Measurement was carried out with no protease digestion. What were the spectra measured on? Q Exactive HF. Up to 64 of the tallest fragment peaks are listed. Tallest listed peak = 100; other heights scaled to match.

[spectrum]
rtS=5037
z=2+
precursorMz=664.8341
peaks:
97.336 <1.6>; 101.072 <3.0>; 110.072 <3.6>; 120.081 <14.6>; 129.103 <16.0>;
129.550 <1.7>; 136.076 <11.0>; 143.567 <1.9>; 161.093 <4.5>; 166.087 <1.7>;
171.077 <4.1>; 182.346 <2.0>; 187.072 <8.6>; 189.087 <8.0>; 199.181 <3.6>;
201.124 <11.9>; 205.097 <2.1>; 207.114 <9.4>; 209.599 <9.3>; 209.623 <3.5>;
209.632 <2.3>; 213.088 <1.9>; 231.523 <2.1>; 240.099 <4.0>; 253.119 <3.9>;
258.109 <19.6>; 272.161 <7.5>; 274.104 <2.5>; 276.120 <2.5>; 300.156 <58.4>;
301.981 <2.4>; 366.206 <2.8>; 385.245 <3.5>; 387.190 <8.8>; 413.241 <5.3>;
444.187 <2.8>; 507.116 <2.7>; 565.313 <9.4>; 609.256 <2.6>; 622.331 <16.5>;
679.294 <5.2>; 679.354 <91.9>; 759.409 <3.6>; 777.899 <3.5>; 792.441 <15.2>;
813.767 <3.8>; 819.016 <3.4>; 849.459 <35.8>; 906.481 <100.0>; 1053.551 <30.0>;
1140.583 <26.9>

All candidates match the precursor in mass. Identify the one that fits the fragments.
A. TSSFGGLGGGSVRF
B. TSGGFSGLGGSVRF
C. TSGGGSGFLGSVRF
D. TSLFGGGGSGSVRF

A

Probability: 99%
What each peak is:
906.481	y10
679.354	y7
849.459	y9
1053.551	y11
1140.583	y12
258.109	b3-18
622.331	y6
792.441	y8
120.081	immonium F
565.313	y5
189.087	b2
161.093	a2
171.077	b2-18
276.120	b3
205.097	internal FG
166.087	y1